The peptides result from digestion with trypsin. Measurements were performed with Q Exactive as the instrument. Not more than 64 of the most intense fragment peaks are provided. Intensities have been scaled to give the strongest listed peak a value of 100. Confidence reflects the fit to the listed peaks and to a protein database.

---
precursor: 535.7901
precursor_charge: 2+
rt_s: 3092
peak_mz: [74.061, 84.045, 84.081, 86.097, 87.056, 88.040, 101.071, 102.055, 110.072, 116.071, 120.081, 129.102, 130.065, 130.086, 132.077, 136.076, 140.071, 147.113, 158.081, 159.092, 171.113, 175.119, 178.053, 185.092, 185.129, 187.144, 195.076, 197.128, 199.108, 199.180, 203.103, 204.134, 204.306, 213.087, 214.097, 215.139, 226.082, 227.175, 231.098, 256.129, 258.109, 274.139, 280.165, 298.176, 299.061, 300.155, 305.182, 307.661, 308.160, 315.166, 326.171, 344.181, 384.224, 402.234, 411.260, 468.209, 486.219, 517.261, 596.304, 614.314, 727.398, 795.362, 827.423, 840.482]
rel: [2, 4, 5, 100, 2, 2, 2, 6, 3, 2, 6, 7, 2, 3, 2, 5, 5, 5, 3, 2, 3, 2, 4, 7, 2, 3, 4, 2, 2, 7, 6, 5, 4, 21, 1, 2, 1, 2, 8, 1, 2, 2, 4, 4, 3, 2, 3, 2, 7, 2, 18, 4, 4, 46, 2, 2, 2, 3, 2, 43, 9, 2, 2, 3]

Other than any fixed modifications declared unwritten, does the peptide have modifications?
Modifications to report: none.

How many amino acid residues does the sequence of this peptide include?
The peptide has 10 residues.

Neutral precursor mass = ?
1069.566 Da, calculated as (m/z − 1.00728) × 2.

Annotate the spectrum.
T immonium = 74.061 | E-H2O immonium = 84.045 | K-NH3 immonium = 84.081 | L/I immonium = 86.097 | D immonium = 88.040 | a1 = 102.055 | y1-H2O = 129.102 | y1-NH3 = 130.086 | y1 = 147.113 | internal PT-CO = 171.113 | internal TI-CO = 187.144 | internal TI-H2O = 197.128 | internal PT = 199.108 | internal II-CO = 199.180 | a2 = 203.103 | y2 = 204.134 | b2-H2O = 213.087 | internal TI = 215.139 | internal II = 227.175 | b2 = 231.098 | internal PTG = 256.129 | y3 = 305.182 | y6++ = 307.661 | b3-H2O = 326.171 | b3 = 344.181 | y4-H2O = 384.224 | y4 = 402.234 | internal PDPTG = 468.209 | y5 = 517.261 | y6-H2O = 596.304 | y6 = 614.314 | y7 = 727.398 | y8 = 840.482

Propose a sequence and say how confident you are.
ETIIPDPTGK - secure

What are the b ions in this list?
b2 and b3.